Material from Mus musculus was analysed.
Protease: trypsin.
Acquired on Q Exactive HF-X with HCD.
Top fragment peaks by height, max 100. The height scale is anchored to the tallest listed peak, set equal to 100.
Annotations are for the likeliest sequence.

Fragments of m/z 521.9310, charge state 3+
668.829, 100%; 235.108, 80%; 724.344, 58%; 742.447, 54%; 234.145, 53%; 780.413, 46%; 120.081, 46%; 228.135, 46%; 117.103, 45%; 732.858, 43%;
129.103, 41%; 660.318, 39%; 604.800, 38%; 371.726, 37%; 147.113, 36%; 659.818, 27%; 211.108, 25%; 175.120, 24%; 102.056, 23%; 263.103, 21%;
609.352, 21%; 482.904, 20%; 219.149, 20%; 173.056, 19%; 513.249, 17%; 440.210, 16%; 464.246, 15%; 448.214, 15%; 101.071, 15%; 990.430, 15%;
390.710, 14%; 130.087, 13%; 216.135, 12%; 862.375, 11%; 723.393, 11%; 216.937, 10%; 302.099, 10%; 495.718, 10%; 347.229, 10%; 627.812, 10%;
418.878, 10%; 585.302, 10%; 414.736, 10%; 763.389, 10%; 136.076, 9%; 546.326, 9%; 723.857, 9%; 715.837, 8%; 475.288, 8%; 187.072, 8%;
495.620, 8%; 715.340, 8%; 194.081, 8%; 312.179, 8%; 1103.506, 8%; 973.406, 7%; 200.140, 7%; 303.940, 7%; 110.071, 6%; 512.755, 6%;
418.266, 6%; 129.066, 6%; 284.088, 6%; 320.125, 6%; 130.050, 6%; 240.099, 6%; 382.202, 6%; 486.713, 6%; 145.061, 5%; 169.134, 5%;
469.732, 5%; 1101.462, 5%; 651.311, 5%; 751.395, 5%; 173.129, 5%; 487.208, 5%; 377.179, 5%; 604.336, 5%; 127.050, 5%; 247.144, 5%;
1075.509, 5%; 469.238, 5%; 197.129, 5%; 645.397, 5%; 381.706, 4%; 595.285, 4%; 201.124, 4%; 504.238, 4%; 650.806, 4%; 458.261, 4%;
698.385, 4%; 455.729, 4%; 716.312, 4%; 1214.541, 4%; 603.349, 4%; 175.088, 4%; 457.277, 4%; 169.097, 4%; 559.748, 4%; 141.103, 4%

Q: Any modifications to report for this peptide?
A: None.

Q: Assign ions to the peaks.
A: immonium Q = 101.071, immonium E = 102.056, immonium F = 120.081, y1-H2O = 129.103, y1-NH3 = 130.087, y1 = 147.113, a2 = 200.140, b2-NH3 = 211.108, y2-H2O = 216.135, b2 = 228.135, y2 = 234.145, y3 = 347.229, y4-H2O = 457.277, y4-NH3 = 458.261, y4 = 475.288, y5 = 604.336, y10^2 = 604.800, y11-H2O^2 = 659.818, y11-NH3^2 = 660.318, y11^2 = 668.829, y12-H2O^2 = 723.857, y12-NH3^2 = 724.344, y12^2 = 732.858, y6 = 751.395

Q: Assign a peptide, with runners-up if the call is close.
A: {"VQQGERDFEQISK": 0.99}

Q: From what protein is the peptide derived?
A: Sorting nexin-2 (Snx2, Q9CWK8), residues 457 to 469.

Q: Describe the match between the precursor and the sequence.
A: The calculated value is m/z 521.9302, and the resulting error is +1.5 ppm.